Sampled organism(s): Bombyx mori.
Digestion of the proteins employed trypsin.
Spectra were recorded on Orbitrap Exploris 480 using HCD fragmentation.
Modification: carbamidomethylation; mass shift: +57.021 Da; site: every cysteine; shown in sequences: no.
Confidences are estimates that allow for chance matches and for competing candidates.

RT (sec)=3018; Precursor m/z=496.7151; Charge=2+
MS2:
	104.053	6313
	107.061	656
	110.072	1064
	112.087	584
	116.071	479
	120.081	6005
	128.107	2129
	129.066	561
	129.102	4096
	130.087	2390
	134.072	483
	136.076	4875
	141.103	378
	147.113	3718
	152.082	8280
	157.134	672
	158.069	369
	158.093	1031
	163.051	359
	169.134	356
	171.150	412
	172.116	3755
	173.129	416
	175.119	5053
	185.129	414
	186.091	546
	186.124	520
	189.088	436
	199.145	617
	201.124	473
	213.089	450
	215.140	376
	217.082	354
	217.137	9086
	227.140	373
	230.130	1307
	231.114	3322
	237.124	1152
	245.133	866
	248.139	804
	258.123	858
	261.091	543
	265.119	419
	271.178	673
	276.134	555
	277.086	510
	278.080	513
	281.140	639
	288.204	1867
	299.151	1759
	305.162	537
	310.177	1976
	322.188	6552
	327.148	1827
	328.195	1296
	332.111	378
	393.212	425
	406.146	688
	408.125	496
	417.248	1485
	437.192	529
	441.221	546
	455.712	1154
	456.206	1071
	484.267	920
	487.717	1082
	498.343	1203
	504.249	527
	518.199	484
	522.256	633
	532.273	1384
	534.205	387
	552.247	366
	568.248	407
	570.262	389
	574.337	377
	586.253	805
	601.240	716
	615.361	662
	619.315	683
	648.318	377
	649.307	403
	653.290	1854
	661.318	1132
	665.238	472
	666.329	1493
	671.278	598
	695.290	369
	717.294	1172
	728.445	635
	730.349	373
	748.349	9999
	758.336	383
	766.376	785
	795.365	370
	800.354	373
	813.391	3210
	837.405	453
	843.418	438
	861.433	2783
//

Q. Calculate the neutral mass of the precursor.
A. The expression (m/z − 1.00728) × 2 evaluates to 991.416 Da.

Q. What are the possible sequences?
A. QFM(+15.99)EMYK (98%)

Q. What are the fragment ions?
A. M immonium 104.053, F immonium 120.081, y1-H2O 129.102, y1-NH3 130.087, Y immonium 136.076, y1 147.113, a2 248.139, b2-H2O 258.123, b2 276.134, y2 310.177, b3-NH3 406.146, internal M(+15.99)EM 408.125, y3 441.221, precursor-H2O^2+ 487.717, b4-H2O 534.205, y4-H2O 552.247, y4 570.262, b5-H2O 665.238, y5 717.294
Probably co-isolated: MLSEDELR, charge 2, m/z 496.74; its peaks: y1 175.119, b2 245.133, y2 288.204, y3 417.248, y4 532.273, y5 661.318, y6 748.349, y7 861.433